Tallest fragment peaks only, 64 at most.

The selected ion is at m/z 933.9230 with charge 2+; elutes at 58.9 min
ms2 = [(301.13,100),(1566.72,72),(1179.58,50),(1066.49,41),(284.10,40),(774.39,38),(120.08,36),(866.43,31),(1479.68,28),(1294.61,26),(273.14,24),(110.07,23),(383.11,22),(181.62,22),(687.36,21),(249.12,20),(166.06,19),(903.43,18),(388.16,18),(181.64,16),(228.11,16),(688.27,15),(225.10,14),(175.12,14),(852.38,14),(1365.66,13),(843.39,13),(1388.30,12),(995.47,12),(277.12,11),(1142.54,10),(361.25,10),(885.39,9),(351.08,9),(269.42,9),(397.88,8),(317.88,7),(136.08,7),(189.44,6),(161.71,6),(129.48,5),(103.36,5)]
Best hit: YHSNADLYESPAASWR (confidence 99%)
Mods: none; Share of listed intensity explained: 59%; Bond coverage: 9 of 15; Residues the ladder does not order: Y1-H2, N4-A5, P11-W15
Peak assignments: 110.07 is imm. H; 136.08 is imm. Y; 175.12 is y1; 225.10 is int. HS; 273.14 is a2; 301.13 is b2; 388.16 is b3; 687.36 is y6; 688.27 is b6; 774.39 is y7; 843.39 is y15-H2O++; 903.43 is y8; 1066.49 is y9; 1179.58 is y10; 1294.61 is y11; 1479.68 is y13; 1566.72 is y14

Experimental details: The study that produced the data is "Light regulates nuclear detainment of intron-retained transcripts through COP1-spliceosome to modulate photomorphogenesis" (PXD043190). Material from Arabidopsis thaliana was analysed. The digestion used trypsin. Acquisition: HCD on Orbitrap Fusion.